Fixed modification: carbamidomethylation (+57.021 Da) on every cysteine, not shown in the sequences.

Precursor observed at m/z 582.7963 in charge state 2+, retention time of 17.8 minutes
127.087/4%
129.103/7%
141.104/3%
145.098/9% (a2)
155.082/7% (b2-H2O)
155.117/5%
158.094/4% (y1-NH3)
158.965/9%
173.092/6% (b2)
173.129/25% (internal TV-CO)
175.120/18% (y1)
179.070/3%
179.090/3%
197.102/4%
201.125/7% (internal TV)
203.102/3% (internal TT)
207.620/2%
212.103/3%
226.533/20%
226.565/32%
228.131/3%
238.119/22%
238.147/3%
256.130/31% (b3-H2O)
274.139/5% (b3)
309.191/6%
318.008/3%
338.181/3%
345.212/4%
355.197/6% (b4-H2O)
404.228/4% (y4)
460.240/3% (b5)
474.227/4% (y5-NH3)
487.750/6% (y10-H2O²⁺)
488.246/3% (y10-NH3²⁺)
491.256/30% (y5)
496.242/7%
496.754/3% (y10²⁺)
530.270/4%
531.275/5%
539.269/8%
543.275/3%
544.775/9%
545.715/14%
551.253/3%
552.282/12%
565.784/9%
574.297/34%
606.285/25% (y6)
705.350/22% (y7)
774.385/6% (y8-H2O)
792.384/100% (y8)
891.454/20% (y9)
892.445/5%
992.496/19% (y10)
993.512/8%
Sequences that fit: {"ATTVSVDSGATR": "99%"}
Chemical formula: C46H81N15O20
Monoisotopic mass: 1163.5782 Da
Precursor error: -0.2 ppm
Bonds covered: 8 of 11
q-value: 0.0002

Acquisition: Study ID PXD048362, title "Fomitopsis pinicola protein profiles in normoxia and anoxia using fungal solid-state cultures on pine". Sample organism: Fomitopsis pinicola. Enzyme used for proteolysis: trypsin. The spectra were recorded on Orbitrap Exploris 480.